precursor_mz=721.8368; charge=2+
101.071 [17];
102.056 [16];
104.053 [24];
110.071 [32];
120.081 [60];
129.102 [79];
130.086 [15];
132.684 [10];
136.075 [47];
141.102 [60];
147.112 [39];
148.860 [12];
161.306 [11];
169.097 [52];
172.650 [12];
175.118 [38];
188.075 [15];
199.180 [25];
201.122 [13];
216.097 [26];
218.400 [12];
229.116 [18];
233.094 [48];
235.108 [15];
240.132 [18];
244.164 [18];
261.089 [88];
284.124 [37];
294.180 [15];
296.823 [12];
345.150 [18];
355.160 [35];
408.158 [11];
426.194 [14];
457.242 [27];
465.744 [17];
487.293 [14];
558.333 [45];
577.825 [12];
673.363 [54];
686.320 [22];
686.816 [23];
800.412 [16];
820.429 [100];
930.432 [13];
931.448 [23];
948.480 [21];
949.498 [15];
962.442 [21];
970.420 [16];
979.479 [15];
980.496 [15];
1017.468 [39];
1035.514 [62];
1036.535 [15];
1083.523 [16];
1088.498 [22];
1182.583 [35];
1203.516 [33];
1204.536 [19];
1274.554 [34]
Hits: {"APADASMNLDYFK": "firm, 99%"}
Molecular formula: C64H95N15O21S
Calculated monoisotopic mass: 1441.6548 Da
Precursor error: +3.0 ppm
Bond coverage: 9 of 12
Neutral mass: 1441.659 Da
Peak identities:
m/z 104.05: imm. M
m/z 120.08: imm. F
m/z 129.10: y1-H2O
m/z 130.09: y1-NH3
m/z 136.08: imm. Y
m/z 141.10: a2
m/z 147.11: y1
m/z 169.10: b2
m/z 240.13: b3
m/z 284.12: internal PAD
m/z 294.18: y2
m/z 355.16: b4
m/z 426.19: b5
m/z 457.24: y3
m/z 686.32: y12²⁺
m/z 686.82: y12²⁺ iso1
m/z 930.43: y7
m/z 1017.47: y8
m/z 1088.50: y9
m/z 1203.52: y10
m/z 1274.55: y11

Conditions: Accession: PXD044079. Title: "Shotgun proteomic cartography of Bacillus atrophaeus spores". Sample source (organism): Bacillus atrophaeus ATCC 9372. Spore proteins briefly migrated on SDS-PAGE, excised as a single band, trypsin digested, and analysed by LC-MS/MS on a Q Exactive HF. The sample: strain: ATCC 9372; material: spores; extract: SDS-PAGE single band, trypsin digest. Protein digestion was performed with trypsin. Instrument = Q Exactive HF.